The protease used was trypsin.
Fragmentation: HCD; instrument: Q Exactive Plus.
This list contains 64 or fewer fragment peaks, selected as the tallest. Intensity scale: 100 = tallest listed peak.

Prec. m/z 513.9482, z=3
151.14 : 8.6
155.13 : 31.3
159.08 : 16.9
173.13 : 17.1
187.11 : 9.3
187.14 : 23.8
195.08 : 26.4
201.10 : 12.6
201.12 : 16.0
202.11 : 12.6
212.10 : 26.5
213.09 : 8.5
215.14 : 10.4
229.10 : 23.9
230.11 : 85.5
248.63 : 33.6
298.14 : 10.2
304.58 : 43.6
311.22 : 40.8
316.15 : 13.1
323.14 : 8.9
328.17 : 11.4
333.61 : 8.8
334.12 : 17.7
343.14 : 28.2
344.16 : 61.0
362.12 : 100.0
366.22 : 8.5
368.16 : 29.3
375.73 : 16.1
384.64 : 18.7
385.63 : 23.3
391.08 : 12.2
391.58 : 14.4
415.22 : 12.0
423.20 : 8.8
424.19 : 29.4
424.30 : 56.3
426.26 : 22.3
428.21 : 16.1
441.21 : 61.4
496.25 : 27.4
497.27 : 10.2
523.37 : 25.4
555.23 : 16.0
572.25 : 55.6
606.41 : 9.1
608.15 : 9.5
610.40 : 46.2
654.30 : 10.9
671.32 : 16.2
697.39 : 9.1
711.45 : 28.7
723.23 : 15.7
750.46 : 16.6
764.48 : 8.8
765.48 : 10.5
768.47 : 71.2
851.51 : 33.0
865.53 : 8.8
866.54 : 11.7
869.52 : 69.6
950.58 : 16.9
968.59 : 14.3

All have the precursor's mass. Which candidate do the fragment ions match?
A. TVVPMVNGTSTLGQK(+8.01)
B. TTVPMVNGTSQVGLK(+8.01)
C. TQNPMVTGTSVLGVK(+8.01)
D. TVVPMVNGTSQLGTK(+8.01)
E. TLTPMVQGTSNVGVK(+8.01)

C, TQNPMVTGTSVLGVK(+8.01). Counting the matched b and y ions gives 2 for A, 2 for B, 14 for C, 2 for D and 3 for E.

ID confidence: confident
Marked peaks:
  230.11 b2
  768.47 y8
  869.52 y9
  441.21 b4
  344.16 b3
  424.30 y4
  572.25 b5
  610.40 y6
  311.22 y3
  851.51 y9-H2O
  155.13 y1
  424.19 b4-NH3
  711.45 y7
  343.14 int NPM
  212.10 b2-H2O
  523.37 y5
  229.10 int PM
  426.26 y9-H2O²⁺
  173.13 int VT-CO
  950.58 y10-H2O
  159.08 int TG
  750.46 y8-H2O
  671.32 b6
  375.73 y8-H2O²⁺
  201.12 int VT
  555.23 b5-NH3
  968.59 y10
  201.10 int PM-CO
  328.17 int PMV
  654.30 b6-NH3
  187.11 int SV
  423.20 b4-H2O
  213.09 b2-NH3